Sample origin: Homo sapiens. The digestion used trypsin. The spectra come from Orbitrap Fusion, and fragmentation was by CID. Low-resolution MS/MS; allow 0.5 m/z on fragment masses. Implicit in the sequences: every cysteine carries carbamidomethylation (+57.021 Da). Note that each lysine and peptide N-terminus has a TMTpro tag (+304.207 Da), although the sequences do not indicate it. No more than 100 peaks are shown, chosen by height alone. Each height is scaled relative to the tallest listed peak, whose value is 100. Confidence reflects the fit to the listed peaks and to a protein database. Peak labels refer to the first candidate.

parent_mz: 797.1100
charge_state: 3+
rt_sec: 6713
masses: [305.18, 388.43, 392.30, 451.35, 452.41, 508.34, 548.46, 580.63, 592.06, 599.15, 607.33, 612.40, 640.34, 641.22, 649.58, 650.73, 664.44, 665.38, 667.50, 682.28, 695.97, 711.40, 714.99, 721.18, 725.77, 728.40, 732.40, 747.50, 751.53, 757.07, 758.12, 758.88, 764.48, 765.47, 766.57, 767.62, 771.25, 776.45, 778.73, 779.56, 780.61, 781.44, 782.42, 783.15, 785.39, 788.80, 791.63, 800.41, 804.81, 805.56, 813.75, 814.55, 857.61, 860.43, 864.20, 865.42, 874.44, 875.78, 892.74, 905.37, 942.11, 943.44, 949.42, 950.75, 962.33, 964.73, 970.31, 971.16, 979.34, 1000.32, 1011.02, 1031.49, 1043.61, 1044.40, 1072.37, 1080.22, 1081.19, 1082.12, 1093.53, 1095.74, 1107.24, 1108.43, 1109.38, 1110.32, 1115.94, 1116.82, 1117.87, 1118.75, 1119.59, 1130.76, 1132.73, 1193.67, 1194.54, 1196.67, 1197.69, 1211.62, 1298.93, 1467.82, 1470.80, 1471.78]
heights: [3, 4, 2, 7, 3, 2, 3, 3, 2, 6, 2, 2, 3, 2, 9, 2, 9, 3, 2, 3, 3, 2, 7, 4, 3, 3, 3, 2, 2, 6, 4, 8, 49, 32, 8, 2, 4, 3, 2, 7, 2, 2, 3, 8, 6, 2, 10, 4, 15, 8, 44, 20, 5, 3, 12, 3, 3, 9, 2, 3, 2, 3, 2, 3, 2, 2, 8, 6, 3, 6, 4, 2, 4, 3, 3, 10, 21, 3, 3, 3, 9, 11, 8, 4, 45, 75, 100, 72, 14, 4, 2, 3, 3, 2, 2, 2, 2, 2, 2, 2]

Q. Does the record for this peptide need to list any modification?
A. No, none to report.

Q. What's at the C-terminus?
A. Lysine (K)

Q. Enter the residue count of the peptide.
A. It has 13 residues.

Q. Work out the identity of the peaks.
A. 451.35 y1, 667.50 y3, 764.48 y4, 1196.67 y5, 649.58 y6²⁺, 714.99 y7²⁺, 875.78 y10²⁺, 392.30 b1, 640.34 b3, 874.44 b5, 1193.67 b8, 813.75 b9²⁺, 970.31 b12²⁺, 612.40 a3, 804.81 b9-H2O²⁺ or b9-NH3²⁺

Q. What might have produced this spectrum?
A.
  STFSFSMTKPSEK [99%]

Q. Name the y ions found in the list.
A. y1, y3, y4, y5, y6, y7 and y10.

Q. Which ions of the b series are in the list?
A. b1, b3, b5, b8, b9 and b12.